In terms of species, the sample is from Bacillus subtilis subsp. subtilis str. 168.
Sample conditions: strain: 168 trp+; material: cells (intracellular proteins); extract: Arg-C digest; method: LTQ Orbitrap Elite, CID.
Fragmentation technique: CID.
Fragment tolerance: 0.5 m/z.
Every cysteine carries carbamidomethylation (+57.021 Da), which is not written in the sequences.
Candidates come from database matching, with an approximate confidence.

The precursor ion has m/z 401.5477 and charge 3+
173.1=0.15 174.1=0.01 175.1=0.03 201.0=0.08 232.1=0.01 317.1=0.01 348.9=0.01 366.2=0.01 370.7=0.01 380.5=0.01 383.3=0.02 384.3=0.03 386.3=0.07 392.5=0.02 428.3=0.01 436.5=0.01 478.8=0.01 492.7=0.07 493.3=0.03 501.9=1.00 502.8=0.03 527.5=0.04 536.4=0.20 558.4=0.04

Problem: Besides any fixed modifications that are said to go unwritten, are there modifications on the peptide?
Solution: No.

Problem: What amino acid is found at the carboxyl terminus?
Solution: Leucine or isoleucine, written L/I.

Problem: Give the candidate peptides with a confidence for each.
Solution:
* SLFDHKITEL (prob. 99%)

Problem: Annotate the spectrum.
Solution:
173.1 → a2
201.0 → b2
492.7 → y8-H2O 2+
501.9 → y8 2+
536.4 → b9 2+
558.4 → y9 2+